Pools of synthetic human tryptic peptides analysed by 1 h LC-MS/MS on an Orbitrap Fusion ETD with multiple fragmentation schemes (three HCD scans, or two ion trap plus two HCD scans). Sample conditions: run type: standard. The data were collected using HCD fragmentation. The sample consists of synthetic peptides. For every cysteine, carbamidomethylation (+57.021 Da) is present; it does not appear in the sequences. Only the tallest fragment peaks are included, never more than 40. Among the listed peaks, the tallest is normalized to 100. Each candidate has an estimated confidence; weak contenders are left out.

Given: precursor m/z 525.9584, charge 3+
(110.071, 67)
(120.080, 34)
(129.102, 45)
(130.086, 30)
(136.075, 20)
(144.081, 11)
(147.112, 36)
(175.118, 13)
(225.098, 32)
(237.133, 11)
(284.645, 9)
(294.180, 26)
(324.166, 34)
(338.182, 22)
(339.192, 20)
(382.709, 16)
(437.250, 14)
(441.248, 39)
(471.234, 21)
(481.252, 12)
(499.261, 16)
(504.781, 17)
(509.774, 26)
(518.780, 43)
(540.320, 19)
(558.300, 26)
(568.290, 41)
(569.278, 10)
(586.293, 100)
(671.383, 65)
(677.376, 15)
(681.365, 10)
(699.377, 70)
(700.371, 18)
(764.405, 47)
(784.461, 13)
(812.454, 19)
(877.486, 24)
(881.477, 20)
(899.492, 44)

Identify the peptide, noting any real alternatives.
RPSASSLLSHVFFK
Confidence: 99%
Also possible: none found

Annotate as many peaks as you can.
110.071 H immonium; 120.080 F immonium; 129.102 y1-H2O; 130.086 y1-NH3; 147.112 y1; 225.098 internal-SH; 237.133 b2-NH3; 284.645 b6-H2O^2+; 294.180 y2; 324.166 b3-NH3; 338.182 internal-LSH; 339.192 y5^2+; 382.709 y6^2+; 437.250 internal-LSHV; 441.248 y3; 471.234 internal-SHVF; 481.252 b5-H2O; 499.261 b5; 509.774 b10-H2O^2+; 518.780 b10^2+; 540.320 y4; 558.300 a6; 586.293 b6; 671.383 a7; 677.376 y5; 681.365 b7-H2O; 699.377 b7; 764.405 y6; 784.461 a8; 812.454 b8; 877.486 y7; 881.477 b9-H2O; 899.492 b9